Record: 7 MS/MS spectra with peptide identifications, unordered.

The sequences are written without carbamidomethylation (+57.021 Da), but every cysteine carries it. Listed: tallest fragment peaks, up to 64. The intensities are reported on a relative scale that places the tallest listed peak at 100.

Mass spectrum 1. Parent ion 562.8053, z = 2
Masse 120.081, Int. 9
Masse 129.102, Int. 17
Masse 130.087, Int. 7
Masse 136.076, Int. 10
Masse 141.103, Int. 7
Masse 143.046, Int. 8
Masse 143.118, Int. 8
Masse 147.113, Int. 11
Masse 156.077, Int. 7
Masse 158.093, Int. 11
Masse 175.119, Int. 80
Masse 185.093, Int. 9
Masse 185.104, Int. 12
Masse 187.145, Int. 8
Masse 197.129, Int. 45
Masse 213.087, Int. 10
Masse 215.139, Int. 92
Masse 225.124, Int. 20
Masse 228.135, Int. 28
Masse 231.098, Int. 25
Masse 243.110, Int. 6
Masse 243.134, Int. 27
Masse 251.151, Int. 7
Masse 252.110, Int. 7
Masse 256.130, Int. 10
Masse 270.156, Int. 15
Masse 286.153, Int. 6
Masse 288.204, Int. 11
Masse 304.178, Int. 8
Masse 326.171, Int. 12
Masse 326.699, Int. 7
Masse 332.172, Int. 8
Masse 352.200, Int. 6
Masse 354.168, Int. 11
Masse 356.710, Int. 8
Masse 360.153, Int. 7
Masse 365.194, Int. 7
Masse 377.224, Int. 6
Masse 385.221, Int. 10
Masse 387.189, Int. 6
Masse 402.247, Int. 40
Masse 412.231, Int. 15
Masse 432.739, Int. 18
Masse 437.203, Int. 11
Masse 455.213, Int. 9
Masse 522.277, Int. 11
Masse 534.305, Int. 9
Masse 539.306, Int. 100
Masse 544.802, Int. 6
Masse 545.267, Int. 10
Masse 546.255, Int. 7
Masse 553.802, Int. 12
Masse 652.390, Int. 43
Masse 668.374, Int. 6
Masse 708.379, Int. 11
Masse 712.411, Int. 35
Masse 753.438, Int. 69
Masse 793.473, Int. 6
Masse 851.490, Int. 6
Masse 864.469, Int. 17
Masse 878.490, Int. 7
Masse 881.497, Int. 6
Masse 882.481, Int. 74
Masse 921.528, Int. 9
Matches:
* ELQ(deam)TLHNLR, 0.99
Calculated mass: 1123.5986 Da
Residues whose order the peaks leave open: E1-L2
Peaks accounted for:
mz,ion
158.093,y1-NH3
175.119,y1
213.087,Q(deam)T-H2O internal
215.139,a2
225.124,b2-H2O
228.135,NL internal
231.098,Q(deam)T internal
243.134,b2
251.151,LH internal
252.110,HN internal
270.156,y4²⁺
288.204,y2
326.699,y5²⁺
352.200,TLH internal
354.168,b3-H2O
365.194,LHN internal
377.224,y6²⁺
385.221,y3-NH3
402.247,y3
432.739,y7-H2O²⁺
455.213,b4-H2O
522.277,y4-NH3
539.306,y4
553.802,precursor-H2O²⁺
652.390,y5
753.438,y6
864.469,y7-H2O
882.481,y7

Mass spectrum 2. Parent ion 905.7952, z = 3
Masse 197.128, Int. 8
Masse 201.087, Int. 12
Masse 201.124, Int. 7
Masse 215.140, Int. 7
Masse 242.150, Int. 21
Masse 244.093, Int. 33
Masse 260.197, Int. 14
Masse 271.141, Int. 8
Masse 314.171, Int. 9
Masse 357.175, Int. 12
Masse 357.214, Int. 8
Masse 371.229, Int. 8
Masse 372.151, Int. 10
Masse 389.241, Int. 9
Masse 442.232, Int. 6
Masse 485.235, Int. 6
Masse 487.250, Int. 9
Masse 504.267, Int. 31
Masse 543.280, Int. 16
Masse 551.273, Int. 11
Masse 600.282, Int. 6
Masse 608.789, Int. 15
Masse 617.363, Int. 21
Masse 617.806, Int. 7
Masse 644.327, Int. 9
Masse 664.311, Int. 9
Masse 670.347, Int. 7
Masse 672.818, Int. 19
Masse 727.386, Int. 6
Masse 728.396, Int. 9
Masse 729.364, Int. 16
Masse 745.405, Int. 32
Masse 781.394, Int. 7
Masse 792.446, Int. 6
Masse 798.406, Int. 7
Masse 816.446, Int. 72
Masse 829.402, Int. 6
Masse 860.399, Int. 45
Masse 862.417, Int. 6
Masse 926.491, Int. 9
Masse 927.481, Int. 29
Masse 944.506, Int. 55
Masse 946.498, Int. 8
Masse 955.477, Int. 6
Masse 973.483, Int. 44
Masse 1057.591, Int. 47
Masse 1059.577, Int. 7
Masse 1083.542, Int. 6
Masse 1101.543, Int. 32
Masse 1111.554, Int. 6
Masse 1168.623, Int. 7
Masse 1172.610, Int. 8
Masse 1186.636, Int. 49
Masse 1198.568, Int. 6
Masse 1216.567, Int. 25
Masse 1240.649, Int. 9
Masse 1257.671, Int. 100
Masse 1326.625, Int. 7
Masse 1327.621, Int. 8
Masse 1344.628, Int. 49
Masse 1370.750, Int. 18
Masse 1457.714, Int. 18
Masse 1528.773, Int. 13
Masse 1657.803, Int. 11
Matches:
* KLDGETTDLQDQIAELQAQIDELK as its M+1 isotope, 0.90
Calculated mass: 2713.3658 Da
Organism: Homo sapiens
Residues whose order the peaks leave open: K1-D3, G4-E5, T7-D8, Q19-I20, L23-K24
Peaks accounted for:
mz,ion
201.087,AE internal
242.150,LQ internal
244.093,QD internal
260.197,y2
314.171,IAE internal
357.175,DLQ internal
357.214,b3
371.229,y3-H2O
372.151,QDQ internal
389.241,y3
442.232,QIAE internal
485.235,LQDQ internal
487.250,b9²⁺
504.267,y4
543.280,b5
551.273,b10²⁺
600.282,b11-NH3²⁺
608.789,b11²⁺
644.327,b6
664.311,b12-NH3²⁺
672.818,b12²⁺
729.364,b13²⁺
745.405,y6
816.446,y7
829.402,b15²⁺
860.399,b8
926.491,y8-H2O
927.481,y8-NH3
944.506,y8
955.477,b9-H2O
973.483,b9
1057.591,y9
1083.542,b10-H2O
1101.543,b10
1168.623,y10-H2O
1186.636,y10
1198.568,b11-H2O
1216.567,b11
1240.649,y11-NH3
1257.671,y11
1326.625,b12-H2O
1327.621,b12-H2O+i
1344.628,b12
1370.750,y12
1457.714,b13
1657.803,b15

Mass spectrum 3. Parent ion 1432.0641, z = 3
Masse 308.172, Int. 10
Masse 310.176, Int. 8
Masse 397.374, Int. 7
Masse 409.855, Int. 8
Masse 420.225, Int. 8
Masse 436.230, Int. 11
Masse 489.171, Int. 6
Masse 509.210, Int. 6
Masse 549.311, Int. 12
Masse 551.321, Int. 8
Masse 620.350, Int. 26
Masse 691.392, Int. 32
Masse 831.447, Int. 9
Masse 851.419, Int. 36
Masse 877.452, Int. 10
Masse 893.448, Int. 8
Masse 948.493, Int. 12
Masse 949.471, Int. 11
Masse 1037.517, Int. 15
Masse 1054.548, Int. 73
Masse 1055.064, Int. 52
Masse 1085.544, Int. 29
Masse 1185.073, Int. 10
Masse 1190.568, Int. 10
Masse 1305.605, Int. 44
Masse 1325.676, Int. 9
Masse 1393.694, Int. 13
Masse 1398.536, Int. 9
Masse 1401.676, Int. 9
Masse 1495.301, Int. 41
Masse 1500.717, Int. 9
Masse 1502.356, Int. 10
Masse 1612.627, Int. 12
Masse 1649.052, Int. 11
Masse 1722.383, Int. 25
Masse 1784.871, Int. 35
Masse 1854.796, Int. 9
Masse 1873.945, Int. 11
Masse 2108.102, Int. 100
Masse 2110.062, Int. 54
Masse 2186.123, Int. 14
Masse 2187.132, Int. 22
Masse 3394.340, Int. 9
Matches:
* GHLQIAACPNQDPLQ(deam)GTTGLIPLLGIDVWEHAYYLQYK, 0.90
Calculated mass: 4293.1569 Da
Organism: Homo sapiens
Residues whose order the peaks leave open: G1-L3, P9-Q11, P13-Q15, G16-L20, P22-L23, G25-E30, L35-Q36, Y37-K38
Peaks accounted for:
mz,ion
308.172,b3
310.176,y2
420.225,y3-H2O
436.230,b4
549.311,b5
551.321,y4
620.350,b6
691.392,b7
851.419,b8
877.452,y6
948.493,y7
949.471,y15²⁺
1037.517,b20²⁺
1054.548,y17²⁺
1085.544,y8
1190.568,b11
1305.605,b12
1325.676,y23²⁺
1495.301,y26²⁺
1722.383,y30²⁺
1784.871,y14
2108.102,y17
2110.062,y37-H2O²⁺

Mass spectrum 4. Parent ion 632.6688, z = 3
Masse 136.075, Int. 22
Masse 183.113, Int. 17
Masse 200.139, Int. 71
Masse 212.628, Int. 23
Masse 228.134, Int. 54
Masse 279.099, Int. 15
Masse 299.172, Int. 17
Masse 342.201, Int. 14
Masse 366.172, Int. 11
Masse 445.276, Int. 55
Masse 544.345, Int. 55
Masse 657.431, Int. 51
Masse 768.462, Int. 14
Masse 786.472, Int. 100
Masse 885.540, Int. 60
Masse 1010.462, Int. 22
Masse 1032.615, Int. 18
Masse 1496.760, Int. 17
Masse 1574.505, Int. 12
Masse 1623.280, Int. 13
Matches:
* NLATAYDNFVELVANLK as its M+1 isotope, 0.90
Calculated mass: 1893.9836 Da
Organism: Homo sapiens
Residues whose order the peaks leave open: N1-L2, T4-N8, A14-K17
Peaks accounted for:
mz,ion
136.075,immonium Y
200.139,a2
228.134,b2
279.099,YD internal
299.172,b3
342.201,VEL internal
445.276,y4
544.345,y5
657.431,y6
768.462,y7-H2O
786.472,y7
885.540,y8
1010.462,b9
1032.615,y9

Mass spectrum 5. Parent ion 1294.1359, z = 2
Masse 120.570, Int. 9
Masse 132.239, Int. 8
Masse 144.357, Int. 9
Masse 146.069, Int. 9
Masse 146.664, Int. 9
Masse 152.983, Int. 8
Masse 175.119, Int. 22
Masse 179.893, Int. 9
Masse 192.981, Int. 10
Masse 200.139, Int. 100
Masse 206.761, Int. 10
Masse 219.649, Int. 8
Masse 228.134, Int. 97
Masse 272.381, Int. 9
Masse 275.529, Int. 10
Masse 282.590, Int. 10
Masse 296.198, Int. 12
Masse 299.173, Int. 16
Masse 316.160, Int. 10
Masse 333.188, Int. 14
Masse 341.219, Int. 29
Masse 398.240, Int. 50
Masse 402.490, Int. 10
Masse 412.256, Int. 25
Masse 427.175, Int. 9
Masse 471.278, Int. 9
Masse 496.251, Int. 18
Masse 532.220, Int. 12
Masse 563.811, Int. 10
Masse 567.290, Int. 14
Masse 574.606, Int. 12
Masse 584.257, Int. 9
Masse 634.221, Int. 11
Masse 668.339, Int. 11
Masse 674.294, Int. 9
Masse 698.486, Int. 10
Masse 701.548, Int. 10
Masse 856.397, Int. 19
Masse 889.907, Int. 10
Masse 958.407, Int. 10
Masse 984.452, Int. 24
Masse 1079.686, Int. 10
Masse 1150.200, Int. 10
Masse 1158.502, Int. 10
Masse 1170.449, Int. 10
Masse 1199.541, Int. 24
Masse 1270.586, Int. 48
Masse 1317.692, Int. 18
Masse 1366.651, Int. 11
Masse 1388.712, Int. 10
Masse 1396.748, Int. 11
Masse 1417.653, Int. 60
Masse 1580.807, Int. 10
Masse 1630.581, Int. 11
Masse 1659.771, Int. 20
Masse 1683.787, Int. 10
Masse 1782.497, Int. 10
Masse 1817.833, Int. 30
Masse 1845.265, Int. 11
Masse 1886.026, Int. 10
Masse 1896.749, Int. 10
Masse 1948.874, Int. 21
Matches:
* NIIGLQMGTNKFASQQGMTAYGTR, 0.99
Calculated mass: 2586.2683 Da
Organism: Homo sapiens
Residues whose order the peaks leave open: N1-I2, L5-Q6, G8-T9, N10-K11, S14-Q15, G17-M18, G22-T23
Peaks accounted for:
mz,ion
175.119,y1
200.139,a2
228.134,b2
299.173,GLQ internal
316.160,y3-NH3
333.188,y3
341.219,b3
398.240,b4
412.256,IGLQ internal
496.251,y4
567.290,y5
668.339,y6
856.397,y8
984.452,y9
1199.541,y11
1270.586,y12
1317.692,b12
1388.712,b13
1417.653,y13
1659.771,y15
1817.833,y17
1948.874,y18

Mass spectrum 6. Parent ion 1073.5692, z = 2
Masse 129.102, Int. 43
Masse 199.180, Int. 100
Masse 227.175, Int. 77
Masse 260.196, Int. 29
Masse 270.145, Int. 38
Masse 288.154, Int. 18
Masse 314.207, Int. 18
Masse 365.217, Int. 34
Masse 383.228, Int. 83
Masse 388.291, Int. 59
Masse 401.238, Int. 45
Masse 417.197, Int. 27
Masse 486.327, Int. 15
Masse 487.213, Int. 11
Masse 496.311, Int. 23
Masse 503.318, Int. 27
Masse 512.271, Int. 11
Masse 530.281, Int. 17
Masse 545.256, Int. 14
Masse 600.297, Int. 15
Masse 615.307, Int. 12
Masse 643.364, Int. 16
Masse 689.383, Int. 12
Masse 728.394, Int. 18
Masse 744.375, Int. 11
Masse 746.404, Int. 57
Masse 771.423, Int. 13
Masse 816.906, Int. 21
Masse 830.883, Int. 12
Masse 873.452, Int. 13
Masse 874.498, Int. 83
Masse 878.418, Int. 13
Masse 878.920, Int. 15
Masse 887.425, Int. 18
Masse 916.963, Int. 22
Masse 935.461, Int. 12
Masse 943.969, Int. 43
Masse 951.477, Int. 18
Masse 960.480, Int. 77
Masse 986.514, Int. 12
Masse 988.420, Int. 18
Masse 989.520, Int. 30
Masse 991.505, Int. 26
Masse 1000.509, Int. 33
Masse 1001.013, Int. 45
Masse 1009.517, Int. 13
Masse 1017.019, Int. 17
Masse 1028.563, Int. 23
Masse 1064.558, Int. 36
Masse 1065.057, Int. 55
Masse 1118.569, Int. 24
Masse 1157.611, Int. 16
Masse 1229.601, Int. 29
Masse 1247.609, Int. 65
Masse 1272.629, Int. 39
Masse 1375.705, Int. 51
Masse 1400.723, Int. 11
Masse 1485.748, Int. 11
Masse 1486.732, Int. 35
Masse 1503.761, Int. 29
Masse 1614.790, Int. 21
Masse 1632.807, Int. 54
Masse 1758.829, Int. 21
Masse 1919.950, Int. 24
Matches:
* IISSIEQKEEN(deam)KGGEDKLK, 0.99
Calculated mass: 2145.1165 Da
Organism: Homo sapiens
Residues whose order the peaks leave open: G14-E15
Peaks accounted for:
mz,ion
129.102,y1-H2O
199.180,a2
227.175,b2
260.196,y2
270.145,ISS-H2O internal
288.154,ISS internal
314.207,b3
383.228,b4-H2O
388.291,y3
401.238,b4
417.197,SSIE internal
496.311,b5-H2O
503.318,y4
615.307,y11-H2O²⁺
643.364,b6
689.383,y6
728.394,y7-H2O
746.404,y7
771.423,b7
816.906,y14²⁺
873.452,y15²⁺
874.498,y8
916.963,y16²⁺
935.461,b17-NH3²⁺
943.969,b17²⁺
951.477,y17-H2O²⁺
960.480,y17²⁺
989.520,y9
991.505,b18-H2O²⁺
1000.509,b18²⁺
1001.013,b18²⁺+i
1017.019,y18²⁺
1028.563,b9
1064.558,precursor-H2O²⁺
1065.057,precursor-NH3²⁺
1118.569,y10
1157.611,b10
1229.601,y11-H2O
1247.609,y11
1272.629,b11
1375.705,y12
1400.723,b12
1485.748,y13-H2O
1486.732,y13-NH3
1503.761,y13
1614.790,y14-H2O
1632.807,y14
1758.829,b16
1919.950,y17

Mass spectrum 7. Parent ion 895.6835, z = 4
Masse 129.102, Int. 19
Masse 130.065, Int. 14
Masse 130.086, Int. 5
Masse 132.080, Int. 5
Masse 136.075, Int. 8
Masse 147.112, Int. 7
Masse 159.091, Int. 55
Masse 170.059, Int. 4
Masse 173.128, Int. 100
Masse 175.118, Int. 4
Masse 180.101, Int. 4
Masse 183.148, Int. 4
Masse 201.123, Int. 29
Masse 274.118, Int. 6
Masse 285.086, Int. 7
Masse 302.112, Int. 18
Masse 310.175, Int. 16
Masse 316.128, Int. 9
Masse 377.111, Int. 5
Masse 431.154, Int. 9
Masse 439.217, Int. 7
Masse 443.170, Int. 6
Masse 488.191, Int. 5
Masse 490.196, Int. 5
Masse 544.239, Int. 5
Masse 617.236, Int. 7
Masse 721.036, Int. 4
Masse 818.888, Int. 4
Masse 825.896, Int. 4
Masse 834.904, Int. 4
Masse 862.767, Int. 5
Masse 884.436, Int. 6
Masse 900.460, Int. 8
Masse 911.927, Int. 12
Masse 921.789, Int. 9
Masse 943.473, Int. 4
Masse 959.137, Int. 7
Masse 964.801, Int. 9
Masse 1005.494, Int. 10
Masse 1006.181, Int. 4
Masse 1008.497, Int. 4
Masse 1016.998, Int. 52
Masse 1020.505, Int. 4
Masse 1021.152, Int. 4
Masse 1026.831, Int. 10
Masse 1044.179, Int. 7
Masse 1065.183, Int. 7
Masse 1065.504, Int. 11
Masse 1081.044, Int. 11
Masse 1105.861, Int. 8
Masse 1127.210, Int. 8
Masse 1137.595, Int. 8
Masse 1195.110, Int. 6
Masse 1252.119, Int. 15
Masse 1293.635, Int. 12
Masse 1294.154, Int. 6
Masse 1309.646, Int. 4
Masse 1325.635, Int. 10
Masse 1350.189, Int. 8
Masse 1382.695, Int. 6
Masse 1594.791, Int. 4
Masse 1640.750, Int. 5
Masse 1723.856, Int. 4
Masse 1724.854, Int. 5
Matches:
* TVWDWELM(ox)NDIKPIWQRPSKEVEEDEYK, 0.99
Calculated mass: 3578.7028 Da
Organism: Homo sapiens
Residues whose order the peaks leave open: T1-V2, P13-I14, Q16-D25
Peaks accounted for:
mz,ion
129.102,y1-H2O
130.086,y1-NH3
136.075,immonium Y
147.112,y1
159.091,immonium W
173.128,a2
201.123,b2
274.118,WD-CO internal
302.112,WD internal
310.175,y2
316.128,WE internal
377.111,M(ox)ND internal
431.154,DWE internal
439.217,y3
488.191,WDW internal
490.196,LM(ox)ND internal
544.239,DWEL internal
617.236,WDWE internal
721.036,y17³⁺
818.888,y13²⁺
911.927,y14²⁺
921.789,y22³⁺
964.801,y23³⁺
1008.497,y16-NH3²⁺
1016.998,y16²⁺
1026.831,y24³⁺
1065.183,y25³⁺
1081.044,y17²⁺
1127.210,y26³⁺
1137.595,y18²⁺
1195.110,y19²⁺
1252.119,y20²⁺
1293.635,y21-CH4SO²⁺
1325.635,y21²⁺

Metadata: The sample material stems from Homo sapiens. Digestion: trypsin. Frag. method: HCD.